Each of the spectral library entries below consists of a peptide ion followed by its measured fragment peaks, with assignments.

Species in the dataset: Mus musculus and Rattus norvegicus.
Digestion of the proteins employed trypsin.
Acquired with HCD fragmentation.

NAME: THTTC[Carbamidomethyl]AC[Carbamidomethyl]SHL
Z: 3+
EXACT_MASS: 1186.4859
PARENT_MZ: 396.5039
ProductMz;Intensity;Annotation
101.072;7;
110.072;100;imm H
116.017;74;
129.103;32;
130.087;9;
133.044;72;imm C(cam)
136.076;37;
138.067;6;
147.113;9;
150.092;13;
156.077;9;
167.093;12;
175.121;18;
195.090;19;
197.104;7;internal SH-CO
198.106;18;
198.604;11;
207.111;19;
211.120;9;a2
222.089;11;
223.156;12;
225.100;46;internal SH
226.120;6;
229.622;7;
239.115;98;b2
246.614;8;
249.161;9;
250.103;6;
251.151;13;y2-H2O
251.952;21;
269.162;82;y2
278.127;8;
287.128;7;
302.767;6;
302.807;7;
322.152;13;b3-H2O
338.185;8;y3-H2O
340.115;7;
340.162;31;b3
350.145;6;
356.195;45;y3
357.190;6;
367.118;14;internal C[Carbamidomethyl]SH-H2O
379.174;10;
385.128;16;internal C[Carbamidomethyl]SH
403.140;7;
405.189;12;
423.200;34;b4-H2O
428.171;9;
438.158;7;
440.226;25;
441.213;24;b4
456.168;9;internal AC[Carbamidomethyl]SH
458.238;39;
492.224;18;
499.201;10;
499.288;9;
510.232;17;
516.226;66;y4
573.257;6;
583.232;12;b5-H2O
587.262;40;y5
601.243;16;b5
679.380;12;
//
Posterior probability: 99%